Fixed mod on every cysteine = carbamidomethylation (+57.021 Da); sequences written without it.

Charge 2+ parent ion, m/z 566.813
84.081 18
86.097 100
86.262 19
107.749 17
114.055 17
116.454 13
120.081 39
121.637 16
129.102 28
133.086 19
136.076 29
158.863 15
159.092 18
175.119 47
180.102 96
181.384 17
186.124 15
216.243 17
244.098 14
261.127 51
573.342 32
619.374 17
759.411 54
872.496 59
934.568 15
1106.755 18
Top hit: IM(ox)LWVALDR - confident
Modified residues: oxidation on M2; Chemical formula: C52H85N13O13S; Calculated monoisotopic mass: 1131.6111 Da; Intensity explained: 45%; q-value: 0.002; Protein: Uncharacterized protein (ASPBRDRAFT_135349, A0A1L9U7J6); Organism: Aspergillus brasiliensis; Precursor neutral mass: 1131.611 Da; Order not fixed by the main ion series: I1-M2, V5-D8
Peaks accounted for:
imm L/I: 86.097
imm W: 159.092
y1: 175.119
b2: 261.127
y5: 573.342
y6: 759.411
y7: 872.496

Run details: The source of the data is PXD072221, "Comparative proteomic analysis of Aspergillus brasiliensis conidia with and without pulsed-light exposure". organism=Aspergillus brasiliensis CBS 101740. Conditions of this sample: strain: CBS 101740; material: conidia; treatment: untreated control; dose: 0 J/cm2. Proteolysis was carried out with trypsin. The instrument used was Q Exactive HF.